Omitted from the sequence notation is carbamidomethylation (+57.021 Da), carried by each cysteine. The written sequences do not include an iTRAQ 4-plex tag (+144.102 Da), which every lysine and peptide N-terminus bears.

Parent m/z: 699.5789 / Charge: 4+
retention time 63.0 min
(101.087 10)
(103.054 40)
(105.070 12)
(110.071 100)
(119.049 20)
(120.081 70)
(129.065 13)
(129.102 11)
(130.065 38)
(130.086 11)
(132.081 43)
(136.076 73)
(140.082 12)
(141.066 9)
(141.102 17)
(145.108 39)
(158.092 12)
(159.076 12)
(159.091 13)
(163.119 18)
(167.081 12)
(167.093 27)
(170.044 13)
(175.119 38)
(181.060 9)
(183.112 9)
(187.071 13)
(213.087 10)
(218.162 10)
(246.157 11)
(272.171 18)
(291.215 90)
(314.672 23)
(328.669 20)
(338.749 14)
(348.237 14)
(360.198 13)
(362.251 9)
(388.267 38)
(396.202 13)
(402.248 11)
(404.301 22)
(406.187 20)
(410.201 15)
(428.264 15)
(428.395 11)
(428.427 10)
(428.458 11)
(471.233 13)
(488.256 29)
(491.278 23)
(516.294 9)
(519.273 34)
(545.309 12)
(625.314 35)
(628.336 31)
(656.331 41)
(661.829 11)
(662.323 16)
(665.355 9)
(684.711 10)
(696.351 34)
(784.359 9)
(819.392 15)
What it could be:
#1 TCLHYLGEFGEDQIYEAHQQGR (99%)
Modified residues: only the fixed ones
Calculated monoisotopic mass: 2794.2891 Da
Matched intensity: 50%
Bonds covered: 11 of 21
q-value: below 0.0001
Organism: Homo sapiens
Observed mass: 2794.286 Da
Assignments: immonium H = 110.07 | immonium F = 120.08 | immonium Y = 136.08 | cleaved tag = 145.11 | y1-NH3 = 158.09 | GE-CO internal = 159.08 | y1 = 175.12 | GE internal = 187.07 | a1 = 218.16 | b1 = 246.16 | b4++ = 328.67 | y3 = 360.20 | b2 = 406.19 | b5++ = 410.20 | y4-NH3 = 471.23 | y4 = 488.26 | a3 = 491.28 | b3 = 519.27 | y5 = 625.31 | a4 = 628.34 | b4 = 656.33 | b10++ = 661.83 | y6 = 696.35 | b5 = 819.39

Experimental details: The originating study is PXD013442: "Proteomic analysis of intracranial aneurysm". The sample comes from Homo sapiens. Sample conditions: material: brain vessel tissue; groups in itraq mix: control and three intracranial aneurysm subgroups (pooled). The digest was prepared with trypsin. Fragmentation was carried out by HCD, with LTQ Orbitrap as the instrument.